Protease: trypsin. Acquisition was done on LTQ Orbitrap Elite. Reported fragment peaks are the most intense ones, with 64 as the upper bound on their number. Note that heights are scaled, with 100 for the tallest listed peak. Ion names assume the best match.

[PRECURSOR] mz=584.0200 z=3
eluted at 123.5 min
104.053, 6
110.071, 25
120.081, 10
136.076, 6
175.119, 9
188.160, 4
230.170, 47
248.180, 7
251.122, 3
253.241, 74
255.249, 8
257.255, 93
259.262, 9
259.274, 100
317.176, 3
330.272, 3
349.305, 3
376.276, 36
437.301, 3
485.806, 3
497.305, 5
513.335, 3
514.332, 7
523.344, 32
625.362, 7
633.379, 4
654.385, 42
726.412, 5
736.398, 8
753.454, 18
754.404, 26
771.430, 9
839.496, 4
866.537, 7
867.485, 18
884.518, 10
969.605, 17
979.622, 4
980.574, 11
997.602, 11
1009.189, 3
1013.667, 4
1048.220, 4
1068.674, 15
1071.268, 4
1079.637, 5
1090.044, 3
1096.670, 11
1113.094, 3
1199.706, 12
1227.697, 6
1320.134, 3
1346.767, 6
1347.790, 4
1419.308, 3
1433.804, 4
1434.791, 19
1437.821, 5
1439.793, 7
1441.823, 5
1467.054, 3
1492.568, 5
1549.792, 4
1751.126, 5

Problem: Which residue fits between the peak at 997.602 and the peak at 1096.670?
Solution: The interval measures 99.068 and matches valine (V), residue mass 99.068.

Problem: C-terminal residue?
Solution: Residue: lysine (K).

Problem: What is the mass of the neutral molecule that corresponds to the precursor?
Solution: The calculation (m/z − 1.00728) × 3 returns 1749.038 Da.

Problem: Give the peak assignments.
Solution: y1 = 376.276 | y2 = 523.344 | y3 = 654.385 | y4 = 753.454 | y5 = 866.537 | y6 = 979.622 | b2 = 514.332 | b4 = 771.430 | b5 = 884.518 | b6 = 997.602 | b7 = 1096.670 | b2-NH3 = 497.305 | b3-NH3 = 625.362 | b4-NH3 = 754.404 | b5-NH3 = 867.485 | b6-NH3 = 980.574 | b7-NH3 = 1079.637 | a6 = 969.605 | a7 = 1068.674 | immonium M = 104.053 | immonium F = 120.081 | tag ion = 230.170

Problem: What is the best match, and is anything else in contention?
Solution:
1. [TMT6plex]-QRQEILVMFK[TMT6plex] (99%)

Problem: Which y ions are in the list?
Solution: y1, y2, y3, y4, y5 and y6.

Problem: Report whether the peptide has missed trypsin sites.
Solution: 1 found, after R2.